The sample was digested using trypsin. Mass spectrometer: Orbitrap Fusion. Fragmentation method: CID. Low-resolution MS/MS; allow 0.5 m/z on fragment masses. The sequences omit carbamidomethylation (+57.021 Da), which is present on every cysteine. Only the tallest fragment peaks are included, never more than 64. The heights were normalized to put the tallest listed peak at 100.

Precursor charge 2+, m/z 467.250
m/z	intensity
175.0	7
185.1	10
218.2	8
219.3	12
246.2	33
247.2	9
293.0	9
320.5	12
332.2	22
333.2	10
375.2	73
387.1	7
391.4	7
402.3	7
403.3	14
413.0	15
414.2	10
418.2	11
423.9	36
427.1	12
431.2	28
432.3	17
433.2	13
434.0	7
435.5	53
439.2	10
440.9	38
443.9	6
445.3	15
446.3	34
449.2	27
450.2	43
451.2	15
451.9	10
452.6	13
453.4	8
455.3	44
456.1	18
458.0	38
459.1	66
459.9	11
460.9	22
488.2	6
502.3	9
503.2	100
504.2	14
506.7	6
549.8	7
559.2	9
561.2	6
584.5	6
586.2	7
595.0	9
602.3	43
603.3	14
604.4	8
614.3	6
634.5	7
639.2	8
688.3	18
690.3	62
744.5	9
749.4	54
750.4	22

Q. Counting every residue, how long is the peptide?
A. Length: 8 residues.

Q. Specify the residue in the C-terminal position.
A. Arginine, i.e. R.

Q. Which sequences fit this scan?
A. SPFVQEAR
Confidence in the match: 0.99

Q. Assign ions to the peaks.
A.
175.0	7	y1+
185.1	10	b2+
218.2	8	unassigned
219.3	12	unassigned
246.2	33	y2+
247.2	9	unassigned
293.0	9	unassigned
320.5	12	unassigned
332.2	22	b3+
333.2	10	unassigned
375.2	73	y3+
387.1	7	unassigned
391.4	7	unassigned
402.3	7	unassigned
403.3	14	a4+
413.0	15	unassigned
414.2	10	unassigned
418.2	11	unassigned
423.9	36	y7++
427.1	12	unassigned
431.2	28	b4+
432.3	17	unassigned
433.2	13	unassigned
434.0	7	unassigned
435.5	53	unassigned
439.2	10	unassigned
440.9	38	unassigned
443.9	6	unassigned
445.3	15	unassigned
446.3	34	unassigned
449.2	27	unassigned
450.2	43	unassigned
451.2	15	unassigned
451.9	10	unassigned
452.6	13	unassigned
453.4	8	unassigned
455.3	44	unassigned
456.1	18	unassigned
458.0	38	precursor-H2O++
459.1	66	unassigned
459.9	11	unassigned
460.9	22	unassigned
488.2	6	unassigned
502.3	9	unassigned
503.2	100	y4+
504.2	14	y4+ iso1
506.7	6	unassigned
549.8	7	unassigned
559.2	9	b5+
561.2	6	unassigned
584.5	6	y5-H2O+
586.2	7	unassigned
595.0	9	unassigned
602.3	43	y5+
603.3	14	y5+ iso1
604.4	8	unassigned
614.3	6	unassigned
634.5	7	unassigned
639.2	8	unassigned
688.3	18	b6+
690.3	62	unassigned
744.5	9	unassigned
749.4	54	y6+
750.4	22	y6+ iso1

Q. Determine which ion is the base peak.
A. m/z 503.2 corresponds to y4+, i.e. the last 4 residues (QEAR), charge 1+.

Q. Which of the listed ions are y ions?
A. y1, y2, y3, y4, y5, y6 and y7.

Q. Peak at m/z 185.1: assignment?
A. m/z 185.1 = b2+; the first 2 residues (SP), charge 1+.